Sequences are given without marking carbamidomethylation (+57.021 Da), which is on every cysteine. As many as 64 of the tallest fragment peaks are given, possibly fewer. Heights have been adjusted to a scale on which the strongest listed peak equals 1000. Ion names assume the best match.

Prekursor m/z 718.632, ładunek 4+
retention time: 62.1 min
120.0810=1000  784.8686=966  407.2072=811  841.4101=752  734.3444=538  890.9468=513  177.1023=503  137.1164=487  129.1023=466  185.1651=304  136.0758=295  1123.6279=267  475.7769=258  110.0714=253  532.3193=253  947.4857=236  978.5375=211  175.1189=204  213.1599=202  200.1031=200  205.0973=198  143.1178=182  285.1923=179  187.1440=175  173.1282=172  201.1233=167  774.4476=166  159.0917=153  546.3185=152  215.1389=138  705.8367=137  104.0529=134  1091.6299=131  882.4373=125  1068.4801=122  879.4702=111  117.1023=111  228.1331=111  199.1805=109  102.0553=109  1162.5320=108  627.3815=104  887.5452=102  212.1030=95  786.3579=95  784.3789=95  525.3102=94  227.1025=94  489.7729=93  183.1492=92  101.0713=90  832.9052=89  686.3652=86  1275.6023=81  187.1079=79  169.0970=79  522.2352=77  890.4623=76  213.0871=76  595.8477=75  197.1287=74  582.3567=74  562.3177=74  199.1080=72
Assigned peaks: 175.1189 y1; 407.2072 y3; 522.2352 y4; 1068.4801 y10; 705.8367 y12++; 734.3444 y13++; 784.8686 y14++; 841.4101 y15++; 890.9468 y16++; 947.4857 y17++; 205.0973 b2; 879.4702 b8; 978.5375 b9; 489.7729 b9++; 1091.6299 b10; 546.3185 b10++; 595.8477 b11++; 882.4373 y16-NH3++; 177.1023 a2; 185.1651 internal-VI-CO; 187.1440 internal-LT-CO; 197.1287 internal-LT-H2O; 213.1599 internal-VI; 215.1389 internal-LT; 104.0529 M immonium; 120.0810 F immonium; 159.0917 W immonium
Match: GFFKKGDVVIVLTGWRPGSGFTN(deam)TMR
Certainty: 90%
Close rivals: none
Mods: deamidation on N23
Molecular formula: C132H203N35O35S
Monoisotopic mass: 2870.4902 Da
Protein's organism: Homo sapiens
Precursor neutral mass: 2870.499 Da

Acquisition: Taxon: Homo sapiens. Sample details: strain: MCF-7; material: cell lysate; method: SILAC, Q Exactive; silac pair: MCF-7 vs MCF-7 control. Digest: trypsin. Ion dissociation was performed by HCD.